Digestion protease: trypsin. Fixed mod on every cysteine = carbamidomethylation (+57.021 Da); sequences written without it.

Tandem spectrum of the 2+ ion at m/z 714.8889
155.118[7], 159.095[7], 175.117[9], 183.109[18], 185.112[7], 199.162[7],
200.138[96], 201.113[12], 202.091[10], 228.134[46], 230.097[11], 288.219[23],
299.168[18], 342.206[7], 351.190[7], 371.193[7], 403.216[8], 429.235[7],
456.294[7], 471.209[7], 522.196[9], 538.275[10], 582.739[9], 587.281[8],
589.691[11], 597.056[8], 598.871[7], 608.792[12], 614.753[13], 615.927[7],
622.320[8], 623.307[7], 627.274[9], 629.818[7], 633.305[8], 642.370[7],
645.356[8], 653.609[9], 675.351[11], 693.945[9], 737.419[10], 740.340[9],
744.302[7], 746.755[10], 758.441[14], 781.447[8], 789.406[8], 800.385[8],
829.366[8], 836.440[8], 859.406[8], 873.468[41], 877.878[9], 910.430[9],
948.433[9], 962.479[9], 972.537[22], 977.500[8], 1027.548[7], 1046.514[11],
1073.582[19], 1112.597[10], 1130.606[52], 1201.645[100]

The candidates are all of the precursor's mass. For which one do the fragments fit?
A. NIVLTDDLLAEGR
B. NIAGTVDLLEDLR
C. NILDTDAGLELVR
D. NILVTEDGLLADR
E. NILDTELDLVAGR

B: NIAGTVDLLEDLR. Per candidate, the matched b and y ions number 3 for A, 10 for B, 4 for C, 3 for D and 4 for E.

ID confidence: secure, 99%
Peak annotations: y11 = 1201.65, a2 = 200.14, y10 = 1130.61, b2 = 228.13, y7 = 873.47, y8 = 972.54, y9 = 1073.58, b3 = 299.17, y6 = 758.44, y10-H2O = 1112.60, y1 = 175.12, y5 = 645.36, internal TVDL = 429.24